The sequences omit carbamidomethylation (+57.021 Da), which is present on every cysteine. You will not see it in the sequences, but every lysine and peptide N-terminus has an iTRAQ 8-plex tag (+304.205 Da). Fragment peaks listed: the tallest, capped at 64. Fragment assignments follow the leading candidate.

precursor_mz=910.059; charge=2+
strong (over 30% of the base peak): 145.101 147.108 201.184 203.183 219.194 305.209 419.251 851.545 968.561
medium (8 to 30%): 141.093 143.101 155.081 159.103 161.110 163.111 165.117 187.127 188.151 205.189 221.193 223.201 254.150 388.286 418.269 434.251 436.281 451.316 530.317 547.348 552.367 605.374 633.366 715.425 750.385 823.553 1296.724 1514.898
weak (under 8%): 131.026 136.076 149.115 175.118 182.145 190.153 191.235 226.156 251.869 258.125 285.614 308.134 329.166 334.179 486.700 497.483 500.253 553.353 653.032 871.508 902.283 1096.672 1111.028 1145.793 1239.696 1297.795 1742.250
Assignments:
b1: 419.251
b2: 851.545
y6: 968.561
intact tag: 305.209
y1: 451.316
a2: 823.553
y2: 552.367
y3: 715.425
int. PGV: 254.150
y5: 871.508
imm. Y: 136.076
Peptide matches: {"NKPGVYTK": "confident"}
Order not shown by the fragments: G4-V5

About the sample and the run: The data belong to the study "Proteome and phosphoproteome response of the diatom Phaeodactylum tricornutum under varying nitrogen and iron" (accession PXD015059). The specimen is from Phaeodactylum tricornutum. Sample conditions: material: cells; fraction: fraction 4. Instrument | LTQ Orbitrap Velos.